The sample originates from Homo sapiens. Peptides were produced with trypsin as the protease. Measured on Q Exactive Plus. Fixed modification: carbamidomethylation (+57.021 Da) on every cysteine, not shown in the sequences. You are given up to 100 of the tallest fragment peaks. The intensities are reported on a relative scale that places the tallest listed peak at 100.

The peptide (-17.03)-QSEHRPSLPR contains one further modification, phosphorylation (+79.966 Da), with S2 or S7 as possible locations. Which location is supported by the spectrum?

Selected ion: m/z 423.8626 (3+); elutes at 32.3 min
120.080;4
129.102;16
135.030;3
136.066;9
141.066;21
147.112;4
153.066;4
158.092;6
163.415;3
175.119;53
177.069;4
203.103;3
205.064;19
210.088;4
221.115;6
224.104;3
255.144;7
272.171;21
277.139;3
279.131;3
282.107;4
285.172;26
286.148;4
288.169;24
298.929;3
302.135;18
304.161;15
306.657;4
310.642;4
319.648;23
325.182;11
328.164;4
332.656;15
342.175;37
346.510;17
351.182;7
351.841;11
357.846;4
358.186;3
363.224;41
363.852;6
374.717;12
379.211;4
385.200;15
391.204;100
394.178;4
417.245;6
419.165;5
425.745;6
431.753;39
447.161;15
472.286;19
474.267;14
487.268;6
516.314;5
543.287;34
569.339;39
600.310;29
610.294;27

There is a fit between y6 2+ at 363.224, y7 2+ at 431.753 and y5 at 569.339 and S2, and none between y6 2+ at 363.224, y7 2+ at 431.753 and y5 at 569.339 and S7. So it is S2: (-17.03)-QS(+79.97)EHRPSLPR.

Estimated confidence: confident, 99%
Identified fragments: y1 at 175.119 | y2 at 272.171 | y4 at 472.286 | y5 at 569.339 | y5 2+ at 285.172 | y6 2+ at 363.224 | y7 2+ at 431.753 | y7 3+ at 288.169 | y1-NH3 at 158.092 | y2-NH3 at 255.144 | y8-H2O 2+ at 487.268 | b4-H3PO4 at 447.161 | b5-H3PO4 2+ at 302.135 | b7-H3PO4 2+ at 394.178 | precursor-H3PO4 3+ at 391.204